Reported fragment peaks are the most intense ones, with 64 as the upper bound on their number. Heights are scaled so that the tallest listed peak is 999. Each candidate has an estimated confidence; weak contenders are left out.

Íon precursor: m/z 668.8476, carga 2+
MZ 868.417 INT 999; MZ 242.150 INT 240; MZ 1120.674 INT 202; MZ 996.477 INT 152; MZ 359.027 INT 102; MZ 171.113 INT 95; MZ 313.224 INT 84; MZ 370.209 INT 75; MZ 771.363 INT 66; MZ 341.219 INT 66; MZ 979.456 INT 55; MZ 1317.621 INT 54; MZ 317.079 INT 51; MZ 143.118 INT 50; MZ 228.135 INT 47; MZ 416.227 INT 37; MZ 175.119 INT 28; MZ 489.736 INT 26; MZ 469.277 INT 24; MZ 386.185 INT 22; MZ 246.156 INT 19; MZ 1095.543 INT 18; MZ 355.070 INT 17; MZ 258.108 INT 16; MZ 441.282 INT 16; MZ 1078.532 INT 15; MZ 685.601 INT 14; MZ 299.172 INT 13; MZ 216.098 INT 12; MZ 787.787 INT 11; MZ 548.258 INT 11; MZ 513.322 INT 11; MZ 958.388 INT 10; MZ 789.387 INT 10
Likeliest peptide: VAAVQPPEEGPSR (99%)
PTMs: none
Calculated monoisotopic mass: 1335.6783 Da
Explained intensity: 79%
Bond coverage: 7 of 12
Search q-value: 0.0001
Source protein: Eukaryotic translation initiation factor 4B (Eif4b, Q8BGD9)
Taxon: Mus musculus
Order not shown by the fragments: V1-A2, P7-E9, G10-S12
Peak assignments: 868.417 y8, 242.150 b3, 996.477 y9, 171.113 b2, 313.224 a4, 370.209 internal AAVQ, 771.363 y7, 341.219 b4, 979.456 y9-NH3, 143.118 a2, 228.135 internal VQ, 416.227 y4, 175.119 y1, 489.736 y9-H2O 2+, 469.277 b5, 386.185 y7 2+, 1095.543 y10, 441.282 a5, 299.172 internal AVQ

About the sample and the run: Material from Mus musculus was analysed. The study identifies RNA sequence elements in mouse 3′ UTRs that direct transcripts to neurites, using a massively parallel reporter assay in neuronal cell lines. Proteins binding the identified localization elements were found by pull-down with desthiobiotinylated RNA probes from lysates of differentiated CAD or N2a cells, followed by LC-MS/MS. Conditions of this sample: material: RNA pull-down eluate from differentiated neuronal cell lysate; extract: desthiobiotinylated RNA affinity purification. Protease used: trypsin. MS instrument: Q Exactive HF. Processing: isotope clusters collapsed and converted to charge 1; other peaks left as measured.